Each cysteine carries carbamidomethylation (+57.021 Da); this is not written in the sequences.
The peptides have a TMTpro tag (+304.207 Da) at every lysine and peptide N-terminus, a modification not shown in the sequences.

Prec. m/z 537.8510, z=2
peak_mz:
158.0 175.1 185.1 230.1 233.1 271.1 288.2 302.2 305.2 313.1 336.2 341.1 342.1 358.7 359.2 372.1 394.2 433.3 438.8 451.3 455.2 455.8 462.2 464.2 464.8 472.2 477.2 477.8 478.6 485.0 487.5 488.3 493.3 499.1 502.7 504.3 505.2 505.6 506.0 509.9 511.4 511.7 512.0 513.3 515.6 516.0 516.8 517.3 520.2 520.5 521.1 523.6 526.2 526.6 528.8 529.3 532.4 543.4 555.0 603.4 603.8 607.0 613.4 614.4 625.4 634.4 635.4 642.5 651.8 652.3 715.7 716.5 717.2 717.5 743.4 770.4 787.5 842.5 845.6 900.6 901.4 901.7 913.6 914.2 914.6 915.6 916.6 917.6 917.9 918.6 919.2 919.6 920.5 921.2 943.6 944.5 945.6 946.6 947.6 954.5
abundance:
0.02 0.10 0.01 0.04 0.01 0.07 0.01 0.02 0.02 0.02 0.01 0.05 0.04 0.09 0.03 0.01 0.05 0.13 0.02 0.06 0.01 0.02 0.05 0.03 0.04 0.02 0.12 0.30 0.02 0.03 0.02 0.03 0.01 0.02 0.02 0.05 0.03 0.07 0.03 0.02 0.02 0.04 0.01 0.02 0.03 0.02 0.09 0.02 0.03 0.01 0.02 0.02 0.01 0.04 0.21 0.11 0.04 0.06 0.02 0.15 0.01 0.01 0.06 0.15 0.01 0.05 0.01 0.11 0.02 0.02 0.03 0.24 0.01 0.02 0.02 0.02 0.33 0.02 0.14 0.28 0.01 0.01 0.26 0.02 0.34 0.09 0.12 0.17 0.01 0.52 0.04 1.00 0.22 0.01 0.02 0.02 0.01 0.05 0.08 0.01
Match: QVALALR
Reliability: confident
Elemental formula: C42[13C]7H88N12[15N]2O12 | Calculated monoisotopic mass: 1073.6882 Da | Precursor error: -0.7 ppm | Intensity explained: 25% | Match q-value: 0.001 | Stretches of unproven order: none
Fragment annotation: {"175.1": "y1", "271.1": "y2-17", "359.2": "y3", "433.3": "b1", "504.3": "a2", "528.8": "precursor-18(2+)", "532.4": "b2", "543.4": "y5", "603.4": "b3", "642.5": "y6", "716.5": "b4", "770.4": "b5-17", "787.5": "b5", "900.6": "b6"}

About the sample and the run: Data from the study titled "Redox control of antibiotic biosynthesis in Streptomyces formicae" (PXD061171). Organism(s): Streptomyces formicae. Sample details: material: whole-cell biomass; medium: SFM agar; time: 5 days growth. The digestion used trypsin. Which instrument and fragmentation? Orbitrap Eclipse and CID. The fragment scans are low resolution (about ±0.5 m/z).